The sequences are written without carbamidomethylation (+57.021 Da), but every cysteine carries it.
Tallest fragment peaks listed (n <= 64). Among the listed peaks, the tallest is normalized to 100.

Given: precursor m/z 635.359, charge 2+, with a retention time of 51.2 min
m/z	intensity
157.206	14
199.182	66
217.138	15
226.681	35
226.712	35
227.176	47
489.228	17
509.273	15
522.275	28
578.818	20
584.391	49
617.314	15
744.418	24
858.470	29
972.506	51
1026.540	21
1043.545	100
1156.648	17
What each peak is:
199.182 → a2
227.176 → b2
509.273 → b5-NH3
522.275 → y9^2
578.818 → y10^2
584.391 → y5
744.418 → y6
858.470 → y7
972.506 → y8
1043.545 → y9
Top candidate: ILANNCPALRK
P(correct): 99%
Not ruled out: nothing close
Modifications: only the fixed ones
Formula: C54H96N18O15S
Calculated mass: 1268.7023 Da
Protein: Large ribosomal subunit protein eL30 (RPL30, P62888)
Taxon: Homo sapiens
Observed mass: 1268.703 Da
Peptide ends: one end was not made by the enzyme

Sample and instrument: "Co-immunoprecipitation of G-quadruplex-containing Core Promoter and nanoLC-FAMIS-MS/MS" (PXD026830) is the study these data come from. The sample analysed here came from Homo sapiens. Enzyme used for proteolysis: trypsin. MS/MS on Orbitrap Exploris 480, fragmentation by HCD.